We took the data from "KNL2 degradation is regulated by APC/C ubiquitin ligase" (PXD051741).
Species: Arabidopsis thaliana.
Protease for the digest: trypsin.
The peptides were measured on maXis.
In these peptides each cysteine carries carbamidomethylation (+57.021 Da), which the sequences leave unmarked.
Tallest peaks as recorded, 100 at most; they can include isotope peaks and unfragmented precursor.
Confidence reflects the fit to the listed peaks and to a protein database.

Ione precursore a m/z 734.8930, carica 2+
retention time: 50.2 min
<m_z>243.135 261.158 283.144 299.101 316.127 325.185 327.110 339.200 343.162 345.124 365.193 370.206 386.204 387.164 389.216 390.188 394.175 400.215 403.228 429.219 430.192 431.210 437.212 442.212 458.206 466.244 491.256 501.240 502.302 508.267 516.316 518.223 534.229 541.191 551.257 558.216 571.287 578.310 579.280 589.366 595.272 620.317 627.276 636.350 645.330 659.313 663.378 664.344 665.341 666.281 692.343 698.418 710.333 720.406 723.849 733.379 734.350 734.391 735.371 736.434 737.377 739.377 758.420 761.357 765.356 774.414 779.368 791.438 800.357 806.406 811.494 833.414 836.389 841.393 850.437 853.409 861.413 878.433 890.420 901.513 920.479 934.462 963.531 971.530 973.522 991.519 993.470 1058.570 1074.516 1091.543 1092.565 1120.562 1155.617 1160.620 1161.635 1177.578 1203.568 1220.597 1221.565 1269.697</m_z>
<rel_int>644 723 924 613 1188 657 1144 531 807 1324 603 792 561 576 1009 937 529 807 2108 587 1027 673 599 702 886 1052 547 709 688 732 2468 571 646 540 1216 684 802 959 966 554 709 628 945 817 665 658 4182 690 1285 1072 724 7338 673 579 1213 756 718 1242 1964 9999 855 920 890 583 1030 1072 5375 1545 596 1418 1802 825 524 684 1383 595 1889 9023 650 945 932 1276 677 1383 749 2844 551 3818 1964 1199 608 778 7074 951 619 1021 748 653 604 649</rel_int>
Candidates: {"AELPSCLPVLVDR": "99%"}
Chemical formula: C64H109N17O20S; Error: -2.8 ppm; Intensity explained: 21%; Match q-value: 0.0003; Residues the ladder does not order: A1-L3, P8-V9, V11-R13
Interpreted peaks: 327.110 -> int PSC-H2O | 345.124 -> int PSC | 389.216 -> y3 | 458.206 -> int LPSC | 502.302 -> y4 | 578.310 -> y10(2+) | 698.418 -> y6 | 811.494 -> y7 | 971.530 -> y8 | 1058.570 -> y9 | 1155.617 -> y10